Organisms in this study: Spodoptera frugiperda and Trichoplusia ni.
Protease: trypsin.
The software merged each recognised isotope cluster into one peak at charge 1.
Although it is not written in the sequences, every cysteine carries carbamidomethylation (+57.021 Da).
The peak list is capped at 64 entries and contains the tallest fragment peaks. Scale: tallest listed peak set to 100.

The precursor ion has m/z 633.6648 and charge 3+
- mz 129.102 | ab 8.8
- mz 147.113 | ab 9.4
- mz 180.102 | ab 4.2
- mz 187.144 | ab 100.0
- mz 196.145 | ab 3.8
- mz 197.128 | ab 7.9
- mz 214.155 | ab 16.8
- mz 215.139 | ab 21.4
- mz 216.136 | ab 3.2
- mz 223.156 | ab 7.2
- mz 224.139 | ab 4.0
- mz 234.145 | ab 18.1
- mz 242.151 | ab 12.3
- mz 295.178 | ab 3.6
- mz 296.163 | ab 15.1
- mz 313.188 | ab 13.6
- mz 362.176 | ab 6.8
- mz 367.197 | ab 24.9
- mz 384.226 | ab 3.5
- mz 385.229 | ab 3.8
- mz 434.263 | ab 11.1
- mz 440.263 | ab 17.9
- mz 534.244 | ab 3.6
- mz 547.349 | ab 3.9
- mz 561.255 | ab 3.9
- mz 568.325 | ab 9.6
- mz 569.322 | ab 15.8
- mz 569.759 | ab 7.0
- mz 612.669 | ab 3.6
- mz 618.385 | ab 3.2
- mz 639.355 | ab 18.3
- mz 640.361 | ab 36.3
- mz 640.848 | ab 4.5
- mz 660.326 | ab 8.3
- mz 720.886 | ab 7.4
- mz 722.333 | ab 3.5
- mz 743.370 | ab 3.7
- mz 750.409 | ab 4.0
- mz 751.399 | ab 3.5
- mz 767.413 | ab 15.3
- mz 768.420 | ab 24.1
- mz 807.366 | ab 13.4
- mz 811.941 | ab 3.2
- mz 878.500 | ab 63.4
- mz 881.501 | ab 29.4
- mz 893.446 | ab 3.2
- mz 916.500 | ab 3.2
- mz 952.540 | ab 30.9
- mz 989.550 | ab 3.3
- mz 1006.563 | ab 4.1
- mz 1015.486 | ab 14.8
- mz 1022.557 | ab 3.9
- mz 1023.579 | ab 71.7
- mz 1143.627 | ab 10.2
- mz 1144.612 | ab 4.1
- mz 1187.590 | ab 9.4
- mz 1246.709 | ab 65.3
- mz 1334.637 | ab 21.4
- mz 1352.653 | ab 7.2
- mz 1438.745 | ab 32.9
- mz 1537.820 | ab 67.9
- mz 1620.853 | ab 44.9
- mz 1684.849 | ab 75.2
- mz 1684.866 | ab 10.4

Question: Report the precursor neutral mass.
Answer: Take the m/z, subtract 1.00728, multiply what remains by 3, and you get 1897.973 Da.

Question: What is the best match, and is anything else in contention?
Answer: TLM(+15.99)VGTHHQPYALTVSK [very high]

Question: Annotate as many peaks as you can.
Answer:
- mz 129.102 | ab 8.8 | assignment y1-H2O+
- mz 147.113 | ab 9.4 | assignment y1+
- mz 180.102 | ab 4.2 | assignment ?
- mz 187.144 | ab 100.0 | assignment a2+
- mz 196.145 | ab 3.8 | assignment ?
- mz 197.128 | ab 7.9 | assignment b2-H2O+
- mz 214.155 | ab 16.8 | assignment ?
- mz 215.139 | ab 21.4 | assignment b2+
- mz 216.136 | ab 3.2 | assignment y2-H2O+
- mz 223.156 | ab 7.2 | assignment ?
- mz 224.139 | ab 4.0 | assignment ?
- mz 234.145 | ab 18.1 | assignment y2+
- mz 242.151 | ab 12.3 | assignment ?
- mz 295.178 | ab 3.6 | assignment ?
- mz 296.163 | ab 15.1 | assignment ?
- mz 313.188 | ab 13.6 | assignment ?
- mz 362.176 | ab 6.8 | assignment b3+
- mz 367.197 | ab 24.9 | assignment ?
- mz 384.226 | ab 3.5 | assignment ?
- mz 385.229 | ab 3.8 | assignment ?
- mz 434.263 | ab 11.1 | assignment y4+
- mz 440.263 | ab 17.9 | assignment ?
- mz 534.244 | ab 3.6 | assignment ?
- mz 547.349 | ab 3.9 | assignment y5+
- mz 561.255 | ab 3.9 | assignment ?
- mz 568.325 | ab 9.6 | assignment ?
- mz 569.322 | ab 15.8 | assignment ?
- mz 569.759 | ab 7.0 | assignment ?
- mz 612.669 | ab 3.6 | assignment ?
- mz 618.385 | ab 3.2 | assignment y6+
- mz 639.355 | ab 18.3 | assignment ?
- mz 640.361 | ab 36.3 | assignment ?
- mz 640.848 | ab 4.5 | assignment y11++
- mz 660.326 | ab 8.3 | assignment ?
- mz 720.886 | ab 7.4 | assignment ?
- mz 722.333 | ab 3.5 | assignment ?
- mz 743.370 | ab 3.7 | assignment ?
- mz 750.409 | ab 4.0 | assignment ?
- mz 751.399 | ab 3.5 | assignment ?
- mz 767.413 | ab 15.3 | assignment ?
- mz 768.420 | ab 24.1 | assignment ?
- mz 807.366 | ab 13.4 | assignment ?
- mz 811.941 | ab 3.2 | assignment ?
- mz 878.500 | ab 63.4 | assignment y8+
- mz 881.501 | ab 29.4 | assignment ?
- mz 893.446 | ab 3.2 | assignment b8+
- mz 916.500 | ab 3.2 | assignment ?
- mz 952.540 | ab 30.9 | assignment ?
- mz 989.550 | ab 3.3 | assignment y9-NH3+
- mz 1006.563 | ab 4.1 | assignment y9+
- mz 1015.486 | ab 14.8 | assignment ?
- mz 1022.557 | ab 3.9 | assignment ?
- mz 1023.579 | ab 71.7 | assignment ?
- mz 1143.627 | ab 10.2 | assignment y10+
- mz 1144.612 | ab 4.1 | assignment ?
- mz 1187.590 | ab 9.4 | assignment ?
- mz 1246.709 | ab 65.3 | assignment ?
- mz 1334.637 | ab 21.4 | assignment b12-H2O+
- mz 1352.653 | ab 7.2 | assignment b12+
- mz 1438.745 | ab 32.9 | assignment y13+
- mz 1537.820 | ab 67.9 | assignment y14+
- mz 1620.853 | ab 44.9 | assignment y15-CH4SO+
- mz 1684.849 | ab 75.2 | assignment y15+
- mz 1684.866 | ab 10.4 | assignment ?

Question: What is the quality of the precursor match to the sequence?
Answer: Against the calculated m/z of 633.6646, the error is +0.3 ppm.

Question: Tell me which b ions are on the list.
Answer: b2, b3, b8 and b12.

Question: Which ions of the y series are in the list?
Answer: y1, y2, y4, y5, y6, y8, y9, y10, y11, y13, y14 and y15.

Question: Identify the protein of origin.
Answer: Protein cueball (LOC113507793, A0A7E5X035, Trichoplusia ni), residues 226 to 242; number of other genes with the same peptide: 1.